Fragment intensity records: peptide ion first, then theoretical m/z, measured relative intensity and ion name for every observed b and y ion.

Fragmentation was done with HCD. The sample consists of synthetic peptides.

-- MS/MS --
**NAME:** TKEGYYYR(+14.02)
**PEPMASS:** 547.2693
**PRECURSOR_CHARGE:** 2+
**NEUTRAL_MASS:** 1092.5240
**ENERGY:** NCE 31
mass/charge, Height, assignment
189.135, 50, y1
230.150, 180, b2
352.198, 30, y2
359.193, 100, b3
496.745, 170, y7^2
515.261, 70, y3
678.325, 50, y4
735.346, 440, y5
864.389, 999, y6
992.484, 10, y7

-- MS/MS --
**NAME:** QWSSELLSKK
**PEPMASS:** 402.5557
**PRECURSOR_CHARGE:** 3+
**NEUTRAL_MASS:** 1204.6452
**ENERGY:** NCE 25
mass/charge, Height, assignment
147.113, 100, y1
181.624, 20, y3^2
238.166, 110, y4^2
275.208, 60, y2
294.708, 130, y5^2
315.145, 30, b2
359.229, 40, y6^2
362.240, 440, y3
402.177, 10, b3
402.745, 280, y7^2
446.261, 999, y8^2
475.324, 569, y4
489.209, 20, b4
530.277, 60, b9^2
539.301, 50, y9^2
588.408, 230, y5
618.252, 100, b5
717.451, 90, y6
731.336, 30, b6
804.483, 40, y7
891.515, 20, y8

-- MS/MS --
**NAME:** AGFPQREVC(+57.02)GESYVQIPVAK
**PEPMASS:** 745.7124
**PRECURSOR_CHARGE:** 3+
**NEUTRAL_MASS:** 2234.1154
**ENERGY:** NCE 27
mass/charge, Height, assignment
147.113, 100, y1
218.150, 140, y2
276.134, 130, b3
317.218, 20, y3
328.211, 30, y6^2
373.187, 30, b4
377.745, 90, y7^2
393.698, 30, b7^2
414.271, 999, y4
443.233, 30, b8^2
459.276, 40, y8^2
501.246, 20, b5
523.248, 90, b9^2
527.355, 260, y5
551.759, 80, b10^2
616.280, 180, b11^2
655.414, 509, y6
657.347, 20, b6
659.796, 150, b12^2
675.840, 50, y12^2
741.328, 90, b13^2
754.482, 629, y7
786.389, 90, b7
790.862, 60, b14^2
854.891, 70, b15^2
867.946, 40, y15^2
885.458, 320, b8
911.433, 50, b16^2
917.545, 240, y8
931.975, 50, y16^2
980.501, 709, y17^2
1004.578, 310, y9
1045.488, 100, b9
1102.510, 60, b10
1133.620, 40, y10
1190.642, 160, y11
1231.552, 160, b11
1318.584, 100, b12
1350.672, 70, y12
1481.648, 40, b13

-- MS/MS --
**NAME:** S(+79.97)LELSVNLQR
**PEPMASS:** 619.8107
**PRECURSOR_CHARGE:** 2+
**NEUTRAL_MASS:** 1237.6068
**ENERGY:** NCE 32
mass/charge, Height, assignment
175.119, 270, y1
281.090, 90, b2
303.178, 100, y2
410.132, 260, b3
416.262, 90, y3
530.305, 300, y4
629.373, 340, y5
716.405, 909, y6
829.489, 999, y7
958.532, 230, y8

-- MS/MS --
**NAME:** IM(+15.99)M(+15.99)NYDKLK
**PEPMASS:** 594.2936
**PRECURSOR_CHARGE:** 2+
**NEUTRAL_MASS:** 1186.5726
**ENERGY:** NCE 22
mass/charge, Height, assignment
147.113, 290, y1
260.197, 140, y2
261.127, 390, b2
388.292, 360, y3
408.162, 70, b3
464.234, 100, y7^2
503.319, 70, y4
521.241, 50, b8^2
522.205, 60, b4
537.752, 999, y8^2
666.382, 80, y5
685.268, 60, b5
780.425, 180, y6
800.295, 240, b6
927.460, 609, y7
1041.474, 310, b8

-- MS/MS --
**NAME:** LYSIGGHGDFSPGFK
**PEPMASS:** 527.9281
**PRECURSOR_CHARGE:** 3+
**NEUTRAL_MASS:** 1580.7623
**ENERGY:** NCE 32
mass/charge, Height, assignment
147.113, 130, y1
277.155, 160, b2
294.181, 70, y2
351.203, 40, y3
364.187, 20, b3
393.201, 10, b8^2
448.255, 320, y4
496.235, 240, y9^2
524.746, 80, y10^2
535.287, 60, y5
553.257, 629, y11^2
609.799, 250, y12^2
644.801, 70, b13^2
653.315, 999, y13^2
682.356, 90, y6
734.846, 320, y14^2
797.383, 50, y7
854.404, 260, y8
991.463, 50, y9
1048.485, 30, y10
1105.506, 160, y11
1218.590, 10, y12

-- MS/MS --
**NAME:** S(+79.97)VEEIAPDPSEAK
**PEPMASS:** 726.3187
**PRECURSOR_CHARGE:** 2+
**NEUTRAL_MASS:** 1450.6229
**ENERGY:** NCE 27
mass/charge, Height, assignment
147.113, 20, y1
218.150, 40, y2
267.074, 70, b2
372.182, 70, y7^2
396.117, 130, b3
407.701, 20, y8^2
525.159, 240, b4
531.277, 410, y5
593.285, 40, y11^2
638.243, 70, b5
646.304, 30, y6
709.280, 20, b6
743.357, 919, y7
814.394, 999, y8
927.478, 360, y9
1056.521, 230, y10
1185.563, 70, y11

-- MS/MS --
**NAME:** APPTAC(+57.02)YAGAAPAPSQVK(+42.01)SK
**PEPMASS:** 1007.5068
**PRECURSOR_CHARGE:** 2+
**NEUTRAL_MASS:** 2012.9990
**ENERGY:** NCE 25
mass/charge, Height, assignment
169.097, 80, b2
234.145, 80, y2
367.198, 70, b4
404.250, 90, y3
438.235, 130, b5
503.319, 40, y4
598.265, 130, b6
761.329, 200, b7
815.462, 270, y7
832.366, 300, b8
886.499, 20, y8
889.387, 120, b9
923.462, 210, y18^2
960.424, 380, b10
971.988, 410, y19^2
983.552, 999, y9
1031.462, 769, b11
1054.589, 360, y10
1125.626, 80, y11
1182.648, 350, y12
1199.551, 180, b13
1253.685, 220, y13
1416.748, 130, y14
1576.779, 130, y15
1610.763, 20, b17
1647.816, 50, y16
1780.869, 20, b18
1845.916, 80, y18

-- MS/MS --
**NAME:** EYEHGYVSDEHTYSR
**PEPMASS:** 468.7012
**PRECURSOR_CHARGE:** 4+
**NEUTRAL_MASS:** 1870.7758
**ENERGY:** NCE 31
mass/charge, Height, assignment
175.119, 60, y1
262.151, 60, y2
332.164, 240, y5^2
396.685, 180, y6^2
425.214, 190, y3
454.199, 190, y7^2
484.216, 120, y12^3
497.715, 999, y8^2
526.262, 470, y4
547.249, 200, y9^2
581.585, 20, y14^3
628.781, 10, y10^2
657.291, 80, y11^2
663.321, 160, y5
792.363, 60, y6
907.390, 30, y7
994.422, 60, y8
1093.491, 10, y9

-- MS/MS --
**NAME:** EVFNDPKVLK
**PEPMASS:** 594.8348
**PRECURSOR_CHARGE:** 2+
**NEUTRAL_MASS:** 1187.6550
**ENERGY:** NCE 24
mass/charge, Height, assignment
147.113, 297, y1
229.118, 513, b2
260.197, 216, y2
359.265, 81, y3
376.187, 81, b3
407.245, 54, y7^2
480.779, 999, y8^2
530.313, 189, y9^2
584.413, 972, y5
605.257, 216, b5
699.440, 216, y6
813.483, 405, y7
929.473, 108, b8
960.551, 864, y8
1042.557, 135, b9

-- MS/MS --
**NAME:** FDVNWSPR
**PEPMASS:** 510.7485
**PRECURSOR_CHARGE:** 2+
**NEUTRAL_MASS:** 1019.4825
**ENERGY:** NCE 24
mass/charge, Height, assignment
175.119, 50, y1
263.103, 829, b2
272.172, 210, y2
330.167, 40, y5^2
359.204, 589, y3
362.171, 190, b3
379.701, 170, y6^2
476.214, 120, b4
545.283, 589, y4
659.326, 999, y5
662.293, 80, b5
749.325, 40, b6
758.394, 799, y6
873.421, 450, y7

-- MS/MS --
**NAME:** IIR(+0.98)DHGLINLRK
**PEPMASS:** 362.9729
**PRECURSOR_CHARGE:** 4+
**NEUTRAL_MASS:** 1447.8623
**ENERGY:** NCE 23
mass/charge, Height, assignment
147.113, 60, y1
208.653, 180, y3^2
227.175, 90, b2
265.674, 70, y4^2
303.214, 70, y2
317.535, 90, y8^3
322.216, 130, y5^2
347.188, 60, b6^2
355.877, 140, y9^3
407.269, 200, y7^2
408.239, 170, y10^3
416.298, 190, y3
434.926, 50, b11^3
445.933, 769, y11^3
460.272, 20, b8^2
475.798, 480, y8^2
517.293, 60, b9^2
530.341, 509, y4
533.312, 999, y9^2
611.854, 310, y10^2
643.425, 240, y5
693.368, 90, b6
756.509, 60, y6
813.531, 160, y7
950.589, 20, y8

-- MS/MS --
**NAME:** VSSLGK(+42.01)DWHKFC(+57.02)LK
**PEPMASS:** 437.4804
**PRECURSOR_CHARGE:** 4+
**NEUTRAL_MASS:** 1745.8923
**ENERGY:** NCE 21
mass/charge, Height, assignment
187.108, 90, b2
340.181, 20, y7^3
348.199, 10, y5^2
416.729, 20, y6^2
435.225, 10, y9^3
454.233, 90, y10^3
491.927, 220, y11^3
509.768, 60, y7^2
520.938, 280, y12^3
549.949, 470, y13^3
567.282, 110, y8^2
652.334, 70, y9^2
680.845, 999, y10^2
695.391, 20, y5
737.387, 360, y11^2
780.903, 50, y12^2

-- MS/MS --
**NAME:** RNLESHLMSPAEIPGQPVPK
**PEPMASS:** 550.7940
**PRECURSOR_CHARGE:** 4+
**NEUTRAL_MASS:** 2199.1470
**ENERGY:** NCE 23
mass/charge, Height, assignment
244.166, 40, y2
361.713, 539, y7^2
418.255, 20, y8^2
440.287, 20, y4
455.891, 20, b12^3
534.766, 70, b9^2
618.811, 140, b11^2
625.367, 40, y6
683.333, 999, b12^2
722.420, 539, y7
739.875, 220, b13^2
981.493, 20, b8
1068.526, 30, b9